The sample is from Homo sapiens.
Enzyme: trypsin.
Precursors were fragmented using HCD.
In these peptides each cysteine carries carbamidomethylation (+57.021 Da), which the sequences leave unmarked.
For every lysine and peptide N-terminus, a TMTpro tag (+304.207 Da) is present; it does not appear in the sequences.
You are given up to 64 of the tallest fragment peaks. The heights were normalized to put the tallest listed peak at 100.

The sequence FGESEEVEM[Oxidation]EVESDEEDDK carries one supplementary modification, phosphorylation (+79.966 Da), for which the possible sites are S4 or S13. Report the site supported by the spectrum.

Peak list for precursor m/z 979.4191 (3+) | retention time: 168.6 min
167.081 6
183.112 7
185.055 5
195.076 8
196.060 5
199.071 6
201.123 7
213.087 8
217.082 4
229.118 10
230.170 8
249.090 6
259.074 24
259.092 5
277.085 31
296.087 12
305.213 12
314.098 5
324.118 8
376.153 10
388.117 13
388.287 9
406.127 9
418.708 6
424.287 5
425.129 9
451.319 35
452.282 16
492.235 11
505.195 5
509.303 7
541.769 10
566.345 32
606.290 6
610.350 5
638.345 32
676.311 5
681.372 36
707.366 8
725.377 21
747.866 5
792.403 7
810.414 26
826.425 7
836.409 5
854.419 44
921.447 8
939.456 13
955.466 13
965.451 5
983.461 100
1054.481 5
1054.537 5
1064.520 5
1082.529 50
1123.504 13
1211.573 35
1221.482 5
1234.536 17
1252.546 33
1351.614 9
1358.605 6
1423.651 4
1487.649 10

It is S13, and not S4, that fits b5+ at 854.419, b6+ at 983.461 and b7+ at 1082.529. site: S13 | peptide: FGESEEVEM[Oxidation]EVES[Phospho]DEEDDK.

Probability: 99%
Peak annotations: 199.07 [int ES-H2O]; 201.12 [int EV-CO]; 217.08 [int ES]; 229.12 [int EV]; 249.09 [int EM[Oxidation]-CO]; 259.07 [int EM[Oxidation]-H2O]; 259.09 [int EE]; 277.09 [int EM[Oxidation]]; 305.21 [intact tag]; 376.15 [int VEM[Oxidation]]; 388.12 [int EM[Oxidation]E-H2O]; 406.13 [int EM[Oxidation]E]; 424.29 [a1+]; 451.32 [y1+]; 452.28 [b1+]; 505.20 [int EVEM[Oxidation]]; 509.30 [b2+]; 566.35 [y2+]; 610.35 [a3+]; 638.35 [b3+]; 676.31 [y9-H3PO4++]; 681.37 [y3+]; 707.37 [b4-H2O+]; 725.38 [b4+]; 792.40 [y4-H2O+]; 810.41 [y4+]; 826.43 [a5+]; 836.41 [b5-H2O+]; 854.42 [b5+]; 921.45 [y5-H2O+]; 939.46 [y5+]; 955.47 [a6+]; 965.45 [b6-H2O+]; 983.46 [b6+]; 1054.48 [y6+]; 1054.54 [a7+]; 1064.52 [b7-H2O+]; 1082.53 [b7+]; 1123.50 [y7-H3PO4+]; 1211.57 [b8+]; 1221.48 [y7+]; 1252.55 [y8-H3PO4+]; 1351.61 [y9-H3PO4+]; 1358.61 [b9+]; 1423.65 [b10-CH4SO+]; 1487.65 [b10+]